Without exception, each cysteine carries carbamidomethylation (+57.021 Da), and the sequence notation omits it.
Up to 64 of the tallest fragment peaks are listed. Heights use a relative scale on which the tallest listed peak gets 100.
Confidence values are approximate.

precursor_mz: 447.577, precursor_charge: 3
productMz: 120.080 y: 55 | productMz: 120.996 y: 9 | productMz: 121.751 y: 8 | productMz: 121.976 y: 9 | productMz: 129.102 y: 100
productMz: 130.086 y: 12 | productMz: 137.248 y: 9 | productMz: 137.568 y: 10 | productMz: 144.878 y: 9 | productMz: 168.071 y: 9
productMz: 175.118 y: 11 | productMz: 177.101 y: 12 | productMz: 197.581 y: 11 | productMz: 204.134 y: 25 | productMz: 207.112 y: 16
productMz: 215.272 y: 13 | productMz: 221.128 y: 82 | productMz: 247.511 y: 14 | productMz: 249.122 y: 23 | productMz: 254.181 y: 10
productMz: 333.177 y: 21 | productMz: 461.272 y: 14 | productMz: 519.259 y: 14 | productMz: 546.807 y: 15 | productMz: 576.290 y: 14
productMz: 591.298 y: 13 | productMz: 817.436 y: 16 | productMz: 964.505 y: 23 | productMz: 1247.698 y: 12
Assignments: y1-18 at 129.102, a2 at 221.128, F immonium at 120.080, y2 at 204.134, b2 at 249.122, y8 at 964.505, y3 at 333.177, y7 at 817.436, y9(2+) at 546.807, y4 at 461.272, internal KFEN at 519.259, y1-17 at 130.086
Best hit: TFKFENLKEGK
Confidence: 0.99
Alternative assignments: none
Modified residues: none
Matched intensity: 68%
Backbone bonds with an ion: 6 of 10
Protein match: Hypothetical lipoprotein (Fjoh_0663, A5FM71)
Position in protein: 191-201
Species: Flavobacterium johnsoniae
Neutral mass: 1339.709 Da
Order not shown by the fragments: T1-F2, E5-L7, G10-K11

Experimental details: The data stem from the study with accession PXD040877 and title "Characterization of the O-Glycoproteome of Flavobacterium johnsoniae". Sample from Flavobacterium johnsoniae UW101. The sample: strain: UW101; extract: SDS-PAGE gel bands, trypsin digest. Digest: trypsin. Instrument of acquisition: Orbitrap Fusion Lumos.